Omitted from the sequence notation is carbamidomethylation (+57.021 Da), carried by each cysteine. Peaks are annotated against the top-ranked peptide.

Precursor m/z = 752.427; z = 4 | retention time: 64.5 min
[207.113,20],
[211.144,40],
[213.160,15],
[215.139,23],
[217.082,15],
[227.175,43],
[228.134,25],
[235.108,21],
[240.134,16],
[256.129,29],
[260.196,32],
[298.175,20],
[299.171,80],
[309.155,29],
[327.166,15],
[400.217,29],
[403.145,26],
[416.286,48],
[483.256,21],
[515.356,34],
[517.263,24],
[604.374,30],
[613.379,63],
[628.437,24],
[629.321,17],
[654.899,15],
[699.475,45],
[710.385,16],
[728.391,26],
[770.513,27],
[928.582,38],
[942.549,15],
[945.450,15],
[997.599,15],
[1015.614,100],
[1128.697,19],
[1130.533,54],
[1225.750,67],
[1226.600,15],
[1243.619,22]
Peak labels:
* 260.196 = y2 +LK
* 416.286 = y4 +GV
* 515.356 = y5 +V
* 628.437 = y6 +L
* 699.475 = y7 +A
* 770.513 = y8 +A
* 928.582 = y10 +GT
* 1015.614 = y11 +S
* 1128.697 = y12 +I
* 1225.750 = y13 +P
* 613.379 = y13 2+
* 299.171 = b3 +NAL
* 400.217 = b4 +T
* 629.321 = b7 +TAG
* 728.391 = b8 +V
* 1130.533 = b12
* 1243.619 = b13 +I
* 997.599 = y11-H2O
* 604.374 = y13-H2O 2+
* 654.899 = y14-H2O 2+
* 483.256 = b5-H2O
* 710.385 = b8-H2O
* 211.144 = internal-PI
* 213.160 = internal-IV
* 215.139 = internal-LT
* 217.082 = internal-TD
* 227.175 = internal-II
* 228.134 = internal-AGV
* 256.129 = internal-GPT
* 298.175 = internal-PIS
* 327.166 = internal-AGPT
* 403.145 = internal-TDAD
Suggested sequence: NALTTAGVTDADIIVAGPTPISGTAALVGVLK, probability 99%
Modified residues: none
Monoisotopic mass: 3005.6649 Da
Bond coverage: 16 of 31
Source protein: DUF1002 domain-containing protein (RIL182_01082, C7G6H8)
Protein positions: 219-250
Species: Roseburia intestinalis
Observed mass: 3005.679 Da

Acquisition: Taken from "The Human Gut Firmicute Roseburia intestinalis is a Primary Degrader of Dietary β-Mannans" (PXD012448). Derived from Roseburia intestinalis L1-82. Sample details: strain: L1-82; genome: PRJNA30005; medium: YCFA with 0.5% glucose; time: mid-exponential phase. Proteins were proteolysed with trypsin. For these measurements the instrument was Q Exactive and fragmentation was done by HCD.